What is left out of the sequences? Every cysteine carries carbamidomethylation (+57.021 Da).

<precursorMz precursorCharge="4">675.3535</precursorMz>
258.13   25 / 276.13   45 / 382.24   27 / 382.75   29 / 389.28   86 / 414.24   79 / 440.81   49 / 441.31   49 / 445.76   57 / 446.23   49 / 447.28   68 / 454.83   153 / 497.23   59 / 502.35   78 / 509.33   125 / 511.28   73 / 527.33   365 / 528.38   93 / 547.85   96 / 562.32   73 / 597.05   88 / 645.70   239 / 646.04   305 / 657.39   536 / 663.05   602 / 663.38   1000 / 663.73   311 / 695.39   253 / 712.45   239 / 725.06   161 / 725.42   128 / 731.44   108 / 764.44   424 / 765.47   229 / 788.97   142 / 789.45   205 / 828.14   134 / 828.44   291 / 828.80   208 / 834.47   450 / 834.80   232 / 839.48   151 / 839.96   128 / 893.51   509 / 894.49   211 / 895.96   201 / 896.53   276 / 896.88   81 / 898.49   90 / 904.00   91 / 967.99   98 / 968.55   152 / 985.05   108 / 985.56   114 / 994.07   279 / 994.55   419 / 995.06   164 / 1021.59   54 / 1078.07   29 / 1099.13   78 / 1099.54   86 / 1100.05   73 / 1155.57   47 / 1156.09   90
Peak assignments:
276.13	y2+
389.28	y3+
502.35	y4+
764.44	y6+
382.75	y6++
893.51	y7+
447.28	y7++
1021.59	y8+
511.28	y8++
895.96	y16++
994.07	y18++
663.38	y18+++
725.06	y20+++
834.47	y23+++
414.24	b4+
527.33	b5+
712.45	b7+
731.44	b15++
788.97	b16++
839.48	b17++
967.99	b19++
1099.13	b21++
1155.57	b22++
258.13	y2-H2O+
985.05	y18-H2O++
509.33	b5-H2O+
695.39	b7-NH3+
528.38	b5+ M+1
765.47	y6+ M+1
894.49	y7+ M+1
Peptide candidates:
1. VVNTLGQPVDGKGPVDTQEFDILEK | 0.99
Modified residues: none; Molecular formula: C119H192N30O41; Intensity explained: 51%; Backbone bonds with an ion: 13 of 24; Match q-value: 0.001; Source protein: ATP synthase subunit alpha (atpA, A0A1E7YX58); Observed mass: 2697.385 Da; Order not shown by the fragments: N3-T4, G6-Q7, P8-V9, D10-V15, F20-D21, E24-K25

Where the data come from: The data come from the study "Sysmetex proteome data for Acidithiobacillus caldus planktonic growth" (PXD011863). Organism: Acidithiobacillus caldus. Recorded for this sample: material: planktonic cells. Proteolysis: trypsin. The instrument in this experiment was LTQ Orbitrap Elite. Fragments were measured at unit resolution, so match them within 0.5 m/z.